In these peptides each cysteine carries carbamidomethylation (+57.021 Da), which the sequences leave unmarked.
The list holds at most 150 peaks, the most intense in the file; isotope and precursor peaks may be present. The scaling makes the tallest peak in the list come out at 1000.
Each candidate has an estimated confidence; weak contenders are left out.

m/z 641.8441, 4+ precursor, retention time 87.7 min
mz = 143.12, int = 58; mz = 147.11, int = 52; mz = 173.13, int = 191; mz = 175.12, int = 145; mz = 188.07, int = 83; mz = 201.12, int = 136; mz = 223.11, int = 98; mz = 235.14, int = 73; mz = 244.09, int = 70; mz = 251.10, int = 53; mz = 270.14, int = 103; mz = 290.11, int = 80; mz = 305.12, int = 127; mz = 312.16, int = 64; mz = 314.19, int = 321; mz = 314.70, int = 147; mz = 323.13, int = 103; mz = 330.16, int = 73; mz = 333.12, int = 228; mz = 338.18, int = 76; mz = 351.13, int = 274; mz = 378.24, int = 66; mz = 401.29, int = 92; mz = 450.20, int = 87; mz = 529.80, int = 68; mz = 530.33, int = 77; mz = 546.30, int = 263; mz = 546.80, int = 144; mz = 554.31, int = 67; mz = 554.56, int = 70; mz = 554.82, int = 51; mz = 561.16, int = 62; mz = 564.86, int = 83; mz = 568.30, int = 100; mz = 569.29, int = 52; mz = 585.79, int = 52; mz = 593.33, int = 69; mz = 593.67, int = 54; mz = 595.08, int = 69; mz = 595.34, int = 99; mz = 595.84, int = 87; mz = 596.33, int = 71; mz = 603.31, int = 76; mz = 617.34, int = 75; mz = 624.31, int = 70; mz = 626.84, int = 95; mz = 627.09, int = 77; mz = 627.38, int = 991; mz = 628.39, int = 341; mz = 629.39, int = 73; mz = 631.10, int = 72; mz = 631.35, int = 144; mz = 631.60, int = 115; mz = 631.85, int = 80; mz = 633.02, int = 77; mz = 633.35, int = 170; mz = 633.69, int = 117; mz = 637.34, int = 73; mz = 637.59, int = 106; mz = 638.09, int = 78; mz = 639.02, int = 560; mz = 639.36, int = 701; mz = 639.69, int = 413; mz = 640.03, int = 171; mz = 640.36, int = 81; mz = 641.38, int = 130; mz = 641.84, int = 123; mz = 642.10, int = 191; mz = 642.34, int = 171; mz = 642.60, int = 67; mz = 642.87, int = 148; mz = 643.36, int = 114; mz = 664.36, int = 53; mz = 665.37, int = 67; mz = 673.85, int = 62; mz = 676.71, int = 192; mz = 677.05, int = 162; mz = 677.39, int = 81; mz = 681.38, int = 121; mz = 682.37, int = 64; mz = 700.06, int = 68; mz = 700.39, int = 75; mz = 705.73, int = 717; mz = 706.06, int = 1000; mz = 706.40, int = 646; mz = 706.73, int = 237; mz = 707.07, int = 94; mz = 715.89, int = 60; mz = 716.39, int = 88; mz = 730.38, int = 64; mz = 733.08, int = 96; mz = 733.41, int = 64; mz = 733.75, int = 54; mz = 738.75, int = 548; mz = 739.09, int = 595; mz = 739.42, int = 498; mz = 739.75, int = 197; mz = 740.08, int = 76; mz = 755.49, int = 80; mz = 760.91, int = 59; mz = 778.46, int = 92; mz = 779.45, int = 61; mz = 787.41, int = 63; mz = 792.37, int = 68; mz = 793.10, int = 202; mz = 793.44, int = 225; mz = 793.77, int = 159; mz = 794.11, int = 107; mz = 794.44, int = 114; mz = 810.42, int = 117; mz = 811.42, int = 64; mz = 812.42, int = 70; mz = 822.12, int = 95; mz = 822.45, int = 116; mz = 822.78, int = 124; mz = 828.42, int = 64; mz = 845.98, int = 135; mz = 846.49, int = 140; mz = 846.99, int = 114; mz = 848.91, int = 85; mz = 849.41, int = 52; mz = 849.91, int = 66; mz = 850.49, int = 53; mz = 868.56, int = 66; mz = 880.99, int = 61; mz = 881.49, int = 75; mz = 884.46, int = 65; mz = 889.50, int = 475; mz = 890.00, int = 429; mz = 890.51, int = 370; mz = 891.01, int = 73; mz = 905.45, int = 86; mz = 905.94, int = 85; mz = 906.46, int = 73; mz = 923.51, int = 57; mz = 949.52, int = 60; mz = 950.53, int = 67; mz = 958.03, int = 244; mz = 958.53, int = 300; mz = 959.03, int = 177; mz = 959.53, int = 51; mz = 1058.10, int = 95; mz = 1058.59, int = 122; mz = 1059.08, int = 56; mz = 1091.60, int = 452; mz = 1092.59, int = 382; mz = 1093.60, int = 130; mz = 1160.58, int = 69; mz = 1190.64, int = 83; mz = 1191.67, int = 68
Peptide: [Carbamyl]-GSYVSIHSSGFRDFLLKPELLR, 99%
Mods: carbamylation on the N-terminus | Chemical formula: C117H182N32O33 | Calculated mass: 2563.3547 Da | Matched intensity: 66%
Assignments:
706.06: y18+++ isotope
627.38: y5
705.73: y18+++
639.36: y16+++ isotope
706.40: y18+++ 2nd isotope
739.09: y19+++ isotope
639.02: y16+++
738.75: y19+++
739.42: y19+++ 2nd isotope
889.50: y15++
890.00: y15++ isotope
639.69: y16+++ 2nd isotope
890.51: y15++ 2nd isotope
628.39: y5 isotope
314.19: y5++
958.53: y16++ isotope
351.13: b3
958.03: y16++
706.73: y18+++ 3rd isotope
333.12: b3-H2O
793.44: y20+++ isotope
793.10: y20+++
739.75: y19+++ 3rd isotope
676.71: y17+++
173.13: SI-CO internal
642.10: precursor++++ isotope
959.03: y16++ 2nd isotope
640.03: y16+++ 3rd isotope
677.05: y17+++ isotope
793.77: y20+++ 2nd isotope
314.70: y5++ isotope
175.12: y1
201.12: SI internal
845.98: y14++
641.84: precursor++++
794.11: y20+++ 3rd isotope
637.59: precursor-NH3++++
323.13: a3
595.34: y20++++ isotope
223.11: SY-CO internal
1058.10: y18++
822.12: y21+++
401.29: y3
450.20: b4
905.45: b16++
848.91: b15++
188.07: b2
564.86: y9++
677.39: y17+++ 2nd isotope
530.33: y4
338.18: SIH internal
881.49: y15-NH3++ isotope
891.01: y15++ 3rd isotope
637.34: precursor-H2O++++
629.39: y5 2nd isotope
554.56: y19++++ isotope
595.08: y20++++
593.33: y15+++
792.37: b14++
554.31: y19++++
378.24: y6++
868.56: y7
849.91: b15++ 2nd isotope
880.99: y15-NH3++
949.52: y16-NH3++
593.67: y15+++ isotope
251.10: SY internal
849.41: b15++ isotope
959.53: y16++ 3rd isotope
554.82: y19++++ 2nd isotope

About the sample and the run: The sample derives from Homo sapiens. Recorded for this sample: strain: NB4; material: cells; medium: RPMI-1640; method: label-free nanoLC-MS/MS, Q Exactive, Top10 HCD. Enzymatic digestion was performed using trypsin. Method used for fragmentation: HCD.